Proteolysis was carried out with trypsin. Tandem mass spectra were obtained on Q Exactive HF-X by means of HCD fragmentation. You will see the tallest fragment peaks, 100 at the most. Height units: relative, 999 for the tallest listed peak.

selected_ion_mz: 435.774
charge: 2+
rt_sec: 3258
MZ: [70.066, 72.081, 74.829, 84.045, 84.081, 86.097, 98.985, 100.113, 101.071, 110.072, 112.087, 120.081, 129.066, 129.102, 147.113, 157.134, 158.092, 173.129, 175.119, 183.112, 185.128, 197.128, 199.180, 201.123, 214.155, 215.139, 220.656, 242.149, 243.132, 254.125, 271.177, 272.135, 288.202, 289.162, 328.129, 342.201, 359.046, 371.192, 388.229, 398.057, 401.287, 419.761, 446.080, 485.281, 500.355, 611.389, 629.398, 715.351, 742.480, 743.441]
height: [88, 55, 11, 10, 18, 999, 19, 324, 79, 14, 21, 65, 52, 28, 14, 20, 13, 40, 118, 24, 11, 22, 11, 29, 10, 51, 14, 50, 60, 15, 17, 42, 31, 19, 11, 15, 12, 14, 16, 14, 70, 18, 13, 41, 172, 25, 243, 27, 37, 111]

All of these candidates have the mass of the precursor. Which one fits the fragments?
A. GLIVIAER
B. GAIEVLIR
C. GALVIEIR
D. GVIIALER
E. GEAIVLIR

B fits best. Matches among the b and y ions: 1 for A, 9 for B, 6 for C, 1 for D and 5 for E.

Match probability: 99%
Ions assigned: y1 +R at 175.119, y2 +I at 288.202, y3 +L at 401.287, y4 +V at 500.355, y5 +E at 629.398, y6 +I at 742.480, b2 +GA at 129.066, b3 +I at 242.149, b4 +E at 371.192, y1-NH3 at 158.092, y2-NH3 at 271.177, y5-H2O at 611.389, a2 at 101.071, a3 at 214.155, int AI-CO at 157.134, int AI at 185.128, int IE-CO at 215.139, int IE at 243.132, int IEV at 342.201, immonium V at 72.081, immonium E-H2O at 84.045, immonium L/I at 86.097, immonium R-NH3 at 112.087